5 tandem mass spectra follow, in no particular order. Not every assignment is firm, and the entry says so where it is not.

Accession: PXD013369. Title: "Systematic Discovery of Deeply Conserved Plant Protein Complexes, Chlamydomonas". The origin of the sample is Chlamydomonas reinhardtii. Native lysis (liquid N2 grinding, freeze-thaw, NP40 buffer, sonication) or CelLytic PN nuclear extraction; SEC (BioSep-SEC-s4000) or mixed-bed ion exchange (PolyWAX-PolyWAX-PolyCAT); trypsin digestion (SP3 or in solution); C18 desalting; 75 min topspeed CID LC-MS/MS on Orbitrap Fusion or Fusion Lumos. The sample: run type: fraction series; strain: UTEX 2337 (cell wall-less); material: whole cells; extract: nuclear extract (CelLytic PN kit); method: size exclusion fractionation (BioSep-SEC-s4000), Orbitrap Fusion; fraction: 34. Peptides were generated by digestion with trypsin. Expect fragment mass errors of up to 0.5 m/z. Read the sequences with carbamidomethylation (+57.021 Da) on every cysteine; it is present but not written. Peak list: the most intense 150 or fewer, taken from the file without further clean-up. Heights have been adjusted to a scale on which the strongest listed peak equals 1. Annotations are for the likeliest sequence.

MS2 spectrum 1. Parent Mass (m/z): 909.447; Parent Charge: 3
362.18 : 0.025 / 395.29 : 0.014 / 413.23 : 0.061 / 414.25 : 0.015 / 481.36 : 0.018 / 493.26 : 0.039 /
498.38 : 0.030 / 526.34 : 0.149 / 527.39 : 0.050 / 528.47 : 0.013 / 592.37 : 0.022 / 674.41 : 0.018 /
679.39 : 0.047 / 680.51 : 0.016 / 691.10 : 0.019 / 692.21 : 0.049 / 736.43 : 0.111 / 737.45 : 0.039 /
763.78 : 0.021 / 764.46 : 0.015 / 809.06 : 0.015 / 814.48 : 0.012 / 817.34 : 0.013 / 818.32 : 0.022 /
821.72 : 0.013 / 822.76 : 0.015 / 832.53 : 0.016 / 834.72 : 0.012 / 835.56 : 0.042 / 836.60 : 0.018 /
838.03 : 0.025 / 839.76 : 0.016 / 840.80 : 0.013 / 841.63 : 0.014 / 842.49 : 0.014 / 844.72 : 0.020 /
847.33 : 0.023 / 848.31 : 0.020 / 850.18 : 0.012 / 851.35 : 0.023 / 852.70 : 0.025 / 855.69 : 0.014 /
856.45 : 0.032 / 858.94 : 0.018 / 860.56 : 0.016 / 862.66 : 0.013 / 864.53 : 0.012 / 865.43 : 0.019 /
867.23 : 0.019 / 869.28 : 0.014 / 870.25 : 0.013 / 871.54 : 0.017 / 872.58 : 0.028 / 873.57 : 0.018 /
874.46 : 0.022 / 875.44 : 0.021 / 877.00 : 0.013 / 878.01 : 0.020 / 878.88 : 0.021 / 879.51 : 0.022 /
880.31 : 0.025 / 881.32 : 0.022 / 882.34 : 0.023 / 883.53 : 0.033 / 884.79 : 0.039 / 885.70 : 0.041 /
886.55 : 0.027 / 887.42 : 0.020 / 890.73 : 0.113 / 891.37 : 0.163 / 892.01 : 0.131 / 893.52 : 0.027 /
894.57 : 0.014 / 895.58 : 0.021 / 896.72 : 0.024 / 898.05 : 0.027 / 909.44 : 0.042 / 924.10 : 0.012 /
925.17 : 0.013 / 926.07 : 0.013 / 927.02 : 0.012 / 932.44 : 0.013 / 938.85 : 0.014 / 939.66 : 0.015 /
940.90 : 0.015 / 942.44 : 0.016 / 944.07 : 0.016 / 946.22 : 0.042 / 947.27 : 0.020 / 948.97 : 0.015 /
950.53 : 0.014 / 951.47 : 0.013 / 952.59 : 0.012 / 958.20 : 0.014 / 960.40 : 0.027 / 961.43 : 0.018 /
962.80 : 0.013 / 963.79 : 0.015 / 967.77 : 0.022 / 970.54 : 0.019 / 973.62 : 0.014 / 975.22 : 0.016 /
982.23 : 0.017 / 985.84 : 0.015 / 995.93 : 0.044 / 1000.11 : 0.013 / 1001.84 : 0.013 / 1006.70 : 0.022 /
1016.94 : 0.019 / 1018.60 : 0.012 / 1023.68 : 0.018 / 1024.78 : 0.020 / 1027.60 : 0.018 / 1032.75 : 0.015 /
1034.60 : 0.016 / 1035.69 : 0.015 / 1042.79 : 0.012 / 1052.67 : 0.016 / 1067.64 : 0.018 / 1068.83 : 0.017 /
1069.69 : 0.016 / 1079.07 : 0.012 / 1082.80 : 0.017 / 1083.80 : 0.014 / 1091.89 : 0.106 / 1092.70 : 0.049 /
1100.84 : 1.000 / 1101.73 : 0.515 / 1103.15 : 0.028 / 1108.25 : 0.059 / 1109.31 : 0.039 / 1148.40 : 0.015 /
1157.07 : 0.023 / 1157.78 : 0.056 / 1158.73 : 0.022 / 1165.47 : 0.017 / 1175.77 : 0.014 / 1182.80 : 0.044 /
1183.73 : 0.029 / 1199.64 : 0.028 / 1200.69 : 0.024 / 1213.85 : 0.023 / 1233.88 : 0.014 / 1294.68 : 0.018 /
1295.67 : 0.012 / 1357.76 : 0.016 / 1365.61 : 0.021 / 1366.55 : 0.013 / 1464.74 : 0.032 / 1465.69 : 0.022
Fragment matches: y21^2 1100.84, b5 526.34, y7 736.43, y21-H2O^2 or y21-NH3^2 1091.89, b4 413.23, b5 M+1 527.39, y8 835.56, y7 M+1 737.45, y4 493.26, a5 498.38, b11 1199.64, y3 362.18, b11 M+1 1200.69, y23^2 1213.85, y22^2 1157.07, y5 592.37, y8 M+1 836.60, b4 M+1 414.25
Hits:
  GLELIPSENFVSASVM(ox)EAVGSVMTNK isolated at M+1 (confidence 85%)
  GLELIPSEN(deam)FVSASVM(ox)EAVGSVMTNK (confidence 10%)
Deamidation and a 13C precursor both add about 1 Da.
Share of listed intensity explained: 34%
Taxon: Chlamydomonas reinhardtii

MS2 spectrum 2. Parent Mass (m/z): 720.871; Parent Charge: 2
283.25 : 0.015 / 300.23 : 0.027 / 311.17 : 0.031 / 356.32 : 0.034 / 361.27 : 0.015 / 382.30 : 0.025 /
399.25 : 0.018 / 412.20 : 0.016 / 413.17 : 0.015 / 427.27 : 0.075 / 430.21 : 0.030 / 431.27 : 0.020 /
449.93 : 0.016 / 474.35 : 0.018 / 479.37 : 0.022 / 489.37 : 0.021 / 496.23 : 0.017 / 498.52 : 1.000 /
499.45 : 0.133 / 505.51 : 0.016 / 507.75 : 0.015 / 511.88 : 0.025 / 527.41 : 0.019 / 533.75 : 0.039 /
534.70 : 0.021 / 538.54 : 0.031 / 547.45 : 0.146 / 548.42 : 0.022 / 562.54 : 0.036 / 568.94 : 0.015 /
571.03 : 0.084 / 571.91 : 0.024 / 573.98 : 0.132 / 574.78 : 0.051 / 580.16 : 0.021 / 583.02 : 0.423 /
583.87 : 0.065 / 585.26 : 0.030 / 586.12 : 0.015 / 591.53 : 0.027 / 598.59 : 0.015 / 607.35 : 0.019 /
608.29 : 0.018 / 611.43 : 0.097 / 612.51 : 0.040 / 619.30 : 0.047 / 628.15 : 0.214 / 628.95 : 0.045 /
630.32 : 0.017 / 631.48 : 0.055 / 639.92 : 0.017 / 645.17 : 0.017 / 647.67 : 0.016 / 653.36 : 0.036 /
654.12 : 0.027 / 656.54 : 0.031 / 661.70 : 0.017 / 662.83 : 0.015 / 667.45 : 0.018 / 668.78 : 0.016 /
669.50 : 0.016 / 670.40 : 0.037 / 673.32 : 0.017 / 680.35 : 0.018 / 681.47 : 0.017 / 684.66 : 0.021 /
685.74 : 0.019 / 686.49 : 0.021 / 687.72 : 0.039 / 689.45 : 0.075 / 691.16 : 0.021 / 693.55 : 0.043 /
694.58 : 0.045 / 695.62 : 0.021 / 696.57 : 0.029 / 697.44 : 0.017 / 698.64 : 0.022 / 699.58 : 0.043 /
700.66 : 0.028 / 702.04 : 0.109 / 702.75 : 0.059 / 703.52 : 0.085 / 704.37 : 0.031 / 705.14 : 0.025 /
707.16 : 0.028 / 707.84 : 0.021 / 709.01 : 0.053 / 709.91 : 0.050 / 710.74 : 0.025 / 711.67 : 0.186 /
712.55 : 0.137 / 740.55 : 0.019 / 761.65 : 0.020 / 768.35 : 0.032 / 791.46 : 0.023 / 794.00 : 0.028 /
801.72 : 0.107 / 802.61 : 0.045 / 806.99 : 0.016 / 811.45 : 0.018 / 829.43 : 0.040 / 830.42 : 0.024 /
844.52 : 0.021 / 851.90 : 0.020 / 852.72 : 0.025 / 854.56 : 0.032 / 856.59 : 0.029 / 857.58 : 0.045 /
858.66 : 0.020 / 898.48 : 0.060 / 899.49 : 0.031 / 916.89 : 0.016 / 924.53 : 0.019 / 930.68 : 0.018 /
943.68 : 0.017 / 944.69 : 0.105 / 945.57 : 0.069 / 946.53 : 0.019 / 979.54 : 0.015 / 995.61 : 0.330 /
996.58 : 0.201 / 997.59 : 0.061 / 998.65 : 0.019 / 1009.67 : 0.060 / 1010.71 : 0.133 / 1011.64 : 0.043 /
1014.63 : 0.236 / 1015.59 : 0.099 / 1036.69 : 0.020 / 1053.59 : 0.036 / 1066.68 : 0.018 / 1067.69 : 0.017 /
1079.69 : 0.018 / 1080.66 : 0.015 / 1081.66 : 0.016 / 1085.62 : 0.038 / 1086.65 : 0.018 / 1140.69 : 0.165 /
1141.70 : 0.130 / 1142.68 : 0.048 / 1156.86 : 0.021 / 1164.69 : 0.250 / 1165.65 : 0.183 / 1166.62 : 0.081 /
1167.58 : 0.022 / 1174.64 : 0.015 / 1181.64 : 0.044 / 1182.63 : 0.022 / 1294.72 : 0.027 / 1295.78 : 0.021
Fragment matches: y11^2 628.15, prec-H2O^2 711.67, y10 1140.69, y10 M+1 1141.70, y8 944.69, y5 611.43, y10^2 571.03, y8 M+1 945.57, y7 857.58, b8 829.43, y5 M+1 612.51, b3 300.23, b8 M+1 830.42, b5-NH3 479.37, y7 M+1 858.66
Hits:
  GKNPVSMDHLSVR isolated at M+1 (confidence 95%)
Share of listed intensity explained: 15%
Taxon: Chlamydomonas reinhardtii

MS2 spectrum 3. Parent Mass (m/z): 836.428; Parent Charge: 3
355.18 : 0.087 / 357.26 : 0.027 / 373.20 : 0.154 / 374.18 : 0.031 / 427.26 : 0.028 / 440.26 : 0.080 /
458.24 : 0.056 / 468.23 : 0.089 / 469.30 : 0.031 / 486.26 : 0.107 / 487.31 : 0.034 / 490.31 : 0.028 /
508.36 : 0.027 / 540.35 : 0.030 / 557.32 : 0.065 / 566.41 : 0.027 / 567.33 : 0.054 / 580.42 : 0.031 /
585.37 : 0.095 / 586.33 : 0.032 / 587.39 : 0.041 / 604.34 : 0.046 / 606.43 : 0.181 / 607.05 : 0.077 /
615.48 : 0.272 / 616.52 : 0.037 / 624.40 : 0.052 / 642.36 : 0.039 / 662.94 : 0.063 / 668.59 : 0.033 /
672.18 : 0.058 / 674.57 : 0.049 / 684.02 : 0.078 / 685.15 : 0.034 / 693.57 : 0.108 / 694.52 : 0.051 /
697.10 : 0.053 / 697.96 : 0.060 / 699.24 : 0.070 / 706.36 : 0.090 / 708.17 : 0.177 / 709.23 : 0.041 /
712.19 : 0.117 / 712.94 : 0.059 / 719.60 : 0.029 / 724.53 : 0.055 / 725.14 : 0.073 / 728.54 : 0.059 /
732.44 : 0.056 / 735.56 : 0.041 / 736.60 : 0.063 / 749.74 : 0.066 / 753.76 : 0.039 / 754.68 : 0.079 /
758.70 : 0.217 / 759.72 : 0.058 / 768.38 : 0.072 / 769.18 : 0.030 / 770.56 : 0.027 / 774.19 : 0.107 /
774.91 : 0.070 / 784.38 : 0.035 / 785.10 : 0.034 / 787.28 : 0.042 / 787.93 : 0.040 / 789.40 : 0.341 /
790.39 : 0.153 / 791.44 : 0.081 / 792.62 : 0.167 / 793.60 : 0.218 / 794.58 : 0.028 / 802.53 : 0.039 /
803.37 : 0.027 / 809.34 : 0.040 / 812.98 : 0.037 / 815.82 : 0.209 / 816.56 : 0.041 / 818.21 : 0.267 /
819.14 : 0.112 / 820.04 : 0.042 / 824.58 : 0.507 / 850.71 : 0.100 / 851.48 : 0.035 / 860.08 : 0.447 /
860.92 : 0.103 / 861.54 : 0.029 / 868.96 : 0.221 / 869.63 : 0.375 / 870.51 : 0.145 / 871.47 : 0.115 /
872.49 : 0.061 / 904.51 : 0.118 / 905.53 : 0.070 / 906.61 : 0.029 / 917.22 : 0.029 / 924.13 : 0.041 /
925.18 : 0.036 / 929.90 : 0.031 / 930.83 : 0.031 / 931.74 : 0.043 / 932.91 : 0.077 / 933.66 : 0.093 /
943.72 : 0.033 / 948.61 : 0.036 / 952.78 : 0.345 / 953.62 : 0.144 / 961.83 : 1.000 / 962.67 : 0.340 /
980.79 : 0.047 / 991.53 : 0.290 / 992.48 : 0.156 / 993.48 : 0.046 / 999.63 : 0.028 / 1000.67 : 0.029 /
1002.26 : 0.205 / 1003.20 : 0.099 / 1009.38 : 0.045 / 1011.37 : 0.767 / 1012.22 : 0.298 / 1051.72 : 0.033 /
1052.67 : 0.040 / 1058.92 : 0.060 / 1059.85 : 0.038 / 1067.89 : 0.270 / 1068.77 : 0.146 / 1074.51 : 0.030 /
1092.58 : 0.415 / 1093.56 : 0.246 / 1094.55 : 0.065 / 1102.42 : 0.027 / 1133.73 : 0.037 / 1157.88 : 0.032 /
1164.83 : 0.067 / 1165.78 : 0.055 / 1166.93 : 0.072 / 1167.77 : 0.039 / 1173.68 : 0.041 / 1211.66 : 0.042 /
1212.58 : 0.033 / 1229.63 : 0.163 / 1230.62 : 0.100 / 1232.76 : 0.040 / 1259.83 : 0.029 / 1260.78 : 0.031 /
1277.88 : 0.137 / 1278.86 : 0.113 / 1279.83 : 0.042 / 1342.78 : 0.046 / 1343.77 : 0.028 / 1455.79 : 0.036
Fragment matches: y18^2 961.83, y19^2 1011.37, y10 1092.58, y7 789.40, y9 991.53, y11^2 615.48, y20^2 1067.89, y10 M+1 1093.56, y16^2 868.96, b14^2 758.70, y19-H2O^2 1002.26, b13^2 708.17, y11 1229.63, y9 M+1 992.48, b3 373.20, y7 M+1 790.39, b12 1277.88, y8 904.51, y20^3 712.19, b12 M+1 1278.86, b4 486.26, y11 M+1 1230.62, b16-H2O^2 or b8-NH3 850.71, b5 585.37, b4-H2O 468.23, b3-H2O 355.18, y8 M+1 905.53, b11 1164.83, y6 732.44, b11 M+1 1165.78, y12 1342.78, y4 604.34, b6 642.36, y13 1455.79, b4 M+1 487.31, b10 1051.72, b3 M+1 374.18, b4-H2O M+1 469.30, y3 490.31, y12 M+1 1343.77, b7 770.56
Hits:
  EGWIVGKPAILLHTSDGGANWER isolated at M+1 (confidence 99%)
Share of listed intensity explained: 44%
Taxon: Chlamydomonas reinhardtii

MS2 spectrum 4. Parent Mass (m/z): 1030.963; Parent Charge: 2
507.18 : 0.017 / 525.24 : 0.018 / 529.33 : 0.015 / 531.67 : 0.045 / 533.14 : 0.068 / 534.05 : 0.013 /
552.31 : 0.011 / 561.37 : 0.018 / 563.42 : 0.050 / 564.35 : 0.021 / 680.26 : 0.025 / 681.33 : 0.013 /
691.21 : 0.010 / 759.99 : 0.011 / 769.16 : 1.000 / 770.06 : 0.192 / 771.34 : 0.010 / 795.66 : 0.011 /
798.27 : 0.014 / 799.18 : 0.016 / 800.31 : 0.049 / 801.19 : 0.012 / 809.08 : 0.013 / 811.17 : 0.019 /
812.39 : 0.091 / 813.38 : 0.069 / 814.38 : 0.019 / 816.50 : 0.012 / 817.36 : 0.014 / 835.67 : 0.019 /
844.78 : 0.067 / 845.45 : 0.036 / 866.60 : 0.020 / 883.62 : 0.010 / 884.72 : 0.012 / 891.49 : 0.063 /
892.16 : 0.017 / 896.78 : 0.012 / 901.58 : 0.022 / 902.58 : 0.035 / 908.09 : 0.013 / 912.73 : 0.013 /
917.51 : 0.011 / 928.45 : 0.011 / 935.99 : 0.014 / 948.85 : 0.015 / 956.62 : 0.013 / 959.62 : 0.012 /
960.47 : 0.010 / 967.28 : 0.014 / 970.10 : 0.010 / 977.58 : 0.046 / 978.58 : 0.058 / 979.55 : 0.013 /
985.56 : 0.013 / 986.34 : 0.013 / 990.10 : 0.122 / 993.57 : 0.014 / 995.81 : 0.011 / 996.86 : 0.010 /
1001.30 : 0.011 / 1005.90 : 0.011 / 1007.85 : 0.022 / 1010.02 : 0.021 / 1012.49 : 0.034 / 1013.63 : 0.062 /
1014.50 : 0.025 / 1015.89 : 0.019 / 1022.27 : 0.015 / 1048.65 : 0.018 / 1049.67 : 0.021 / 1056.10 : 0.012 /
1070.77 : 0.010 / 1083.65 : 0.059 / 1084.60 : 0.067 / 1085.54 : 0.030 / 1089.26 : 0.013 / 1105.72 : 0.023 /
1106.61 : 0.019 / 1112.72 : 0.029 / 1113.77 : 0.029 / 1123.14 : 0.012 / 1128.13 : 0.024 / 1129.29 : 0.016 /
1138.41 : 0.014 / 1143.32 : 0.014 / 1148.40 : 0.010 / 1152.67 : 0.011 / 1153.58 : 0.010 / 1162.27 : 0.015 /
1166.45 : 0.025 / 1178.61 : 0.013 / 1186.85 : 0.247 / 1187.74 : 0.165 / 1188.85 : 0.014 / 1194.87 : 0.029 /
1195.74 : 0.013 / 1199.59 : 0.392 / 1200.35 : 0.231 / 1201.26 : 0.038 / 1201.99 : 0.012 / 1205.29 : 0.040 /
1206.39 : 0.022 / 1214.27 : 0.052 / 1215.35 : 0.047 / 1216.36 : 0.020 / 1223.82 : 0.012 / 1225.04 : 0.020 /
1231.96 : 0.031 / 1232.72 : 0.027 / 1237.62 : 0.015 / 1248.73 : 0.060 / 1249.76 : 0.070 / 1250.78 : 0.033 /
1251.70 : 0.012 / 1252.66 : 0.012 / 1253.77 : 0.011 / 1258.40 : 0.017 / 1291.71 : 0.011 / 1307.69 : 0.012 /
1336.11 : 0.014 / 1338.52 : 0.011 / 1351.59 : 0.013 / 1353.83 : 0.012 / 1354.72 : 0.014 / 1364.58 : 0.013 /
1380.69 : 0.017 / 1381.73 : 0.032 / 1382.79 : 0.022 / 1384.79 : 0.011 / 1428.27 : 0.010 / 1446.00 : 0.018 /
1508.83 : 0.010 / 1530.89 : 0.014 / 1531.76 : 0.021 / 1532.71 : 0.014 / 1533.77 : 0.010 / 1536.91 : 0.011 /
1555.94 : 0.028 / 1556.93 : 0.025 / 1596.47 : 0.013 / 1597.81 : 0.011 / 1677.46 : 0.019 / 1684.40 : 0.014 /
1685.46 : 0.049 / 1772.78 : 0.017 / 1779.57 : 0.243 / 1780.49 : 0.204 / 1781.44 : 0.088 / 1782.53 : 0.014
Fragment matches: b8 812.39, y14 1248.73, b11 1083.65, y11 977.58, b10 1012.49, y17 1531.76, y17 M+1 1532.71
Hits:
  GAEDRPADAEAPAEGAGSFGGK isolated at M+1 (confidence 60%)
  anything else (confidence 40%)

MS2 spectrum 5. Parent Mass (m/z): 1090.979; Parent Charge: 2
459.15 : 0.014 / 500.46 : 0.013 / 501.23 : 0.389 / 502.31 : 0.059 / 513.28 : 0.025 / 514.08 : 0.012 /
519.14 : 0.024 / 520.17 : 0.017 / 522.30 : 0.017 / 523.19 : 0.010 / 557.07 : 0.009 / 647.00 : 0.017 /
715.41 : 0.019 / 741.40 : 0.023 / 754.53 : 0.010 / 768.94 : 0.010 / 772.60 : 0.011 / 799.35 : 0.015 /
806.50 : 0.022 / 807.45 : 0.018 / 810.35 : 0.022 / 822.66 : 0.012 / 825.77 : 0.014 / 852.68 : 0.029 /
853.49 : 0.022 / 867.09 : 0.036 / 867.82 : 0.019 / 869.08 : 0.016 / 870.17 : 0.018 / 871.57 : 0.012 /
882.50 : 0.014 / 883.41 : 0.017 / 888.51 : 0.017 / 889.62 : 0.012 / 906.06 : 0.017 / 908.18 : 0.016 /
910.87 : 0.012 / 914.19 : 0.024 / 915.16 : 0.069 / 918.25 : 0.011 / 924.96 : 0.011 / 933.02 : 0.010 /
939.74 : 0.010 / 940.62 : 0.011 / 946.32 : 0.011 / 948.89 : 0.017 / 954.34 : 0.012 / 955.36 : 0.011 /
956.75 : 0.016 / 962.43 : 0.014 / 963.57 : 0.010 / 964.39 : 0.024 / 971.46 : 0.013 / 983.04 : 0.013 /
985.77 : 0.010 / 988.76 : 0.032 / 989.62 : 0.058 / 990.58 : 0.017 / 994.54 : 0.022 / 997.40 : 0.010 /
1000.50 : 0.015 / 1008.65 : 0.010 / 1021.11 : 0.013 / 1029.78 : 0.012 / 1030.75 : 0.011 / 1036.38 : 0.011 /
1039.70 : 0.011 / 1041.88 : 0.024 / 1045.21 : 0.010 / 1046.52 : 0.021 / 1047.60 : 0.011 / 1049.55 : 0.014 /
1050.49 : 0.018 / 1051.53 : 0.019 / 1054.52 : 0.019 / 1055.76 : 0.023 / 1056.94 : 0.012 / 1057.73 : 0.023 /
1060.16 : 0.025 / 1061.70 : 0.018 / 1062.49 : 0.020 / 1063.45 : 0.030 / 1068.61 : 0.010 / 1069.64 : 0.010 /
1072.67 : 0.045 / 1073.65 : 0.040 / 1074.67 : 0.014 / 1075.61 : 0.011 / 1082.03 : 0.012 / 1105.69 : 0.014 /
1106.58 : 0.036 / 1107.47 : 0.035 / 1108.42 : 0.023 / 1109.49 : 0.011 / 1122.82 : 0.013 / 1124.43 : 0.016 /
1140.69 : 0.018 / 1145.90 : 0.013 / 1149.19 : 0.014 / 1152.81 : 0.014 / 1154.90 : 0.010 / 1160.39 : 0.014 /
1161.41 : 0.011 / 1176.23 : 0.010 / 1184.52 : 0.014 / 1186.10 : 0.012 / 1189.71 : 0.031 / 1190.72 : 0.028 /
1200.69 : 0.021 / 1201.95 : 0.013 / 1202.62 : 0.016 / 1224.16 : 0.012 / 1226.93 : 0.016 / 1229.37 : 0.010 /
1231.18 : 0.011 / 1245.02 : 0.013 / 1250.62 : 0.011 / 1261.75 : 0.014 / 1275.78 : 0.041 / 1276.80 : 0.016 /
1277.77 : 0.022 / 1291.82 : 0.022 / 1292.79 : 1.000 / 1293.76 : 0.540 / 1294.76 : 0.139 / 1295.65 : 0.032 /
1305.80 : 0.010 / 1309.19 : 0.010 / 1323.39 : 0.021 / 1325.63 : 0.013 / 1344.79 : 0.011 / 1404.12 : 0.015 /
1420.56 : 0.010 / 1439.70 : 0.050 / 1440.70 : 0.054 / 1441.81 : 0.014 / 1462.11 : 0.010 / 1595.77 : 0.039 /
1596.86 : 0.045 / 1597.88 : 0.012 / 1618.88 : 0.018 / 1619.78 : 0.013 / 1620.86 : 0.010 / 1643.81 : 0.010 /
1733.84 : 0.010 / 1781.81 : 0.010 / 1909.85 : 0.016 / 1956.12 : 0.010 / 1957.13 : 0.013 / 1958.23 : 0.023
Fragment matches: y10 1292.79, y10 M+1 1293.76, y11 M+1 1440.70, y11 1439.70, y13 M+1 1596.86, y13 1595.77, y14^2 867.09, y9 1106.58, b7 741.40, a9 1046.52, b11-H2O 1200.69
Hits:
  NTTMHGVFWGSYMMHQPR isolated at M+1 (confidence 99%)
Share of listed intensity explained: 40%
Taxon: Chlamydomonas reinhardtii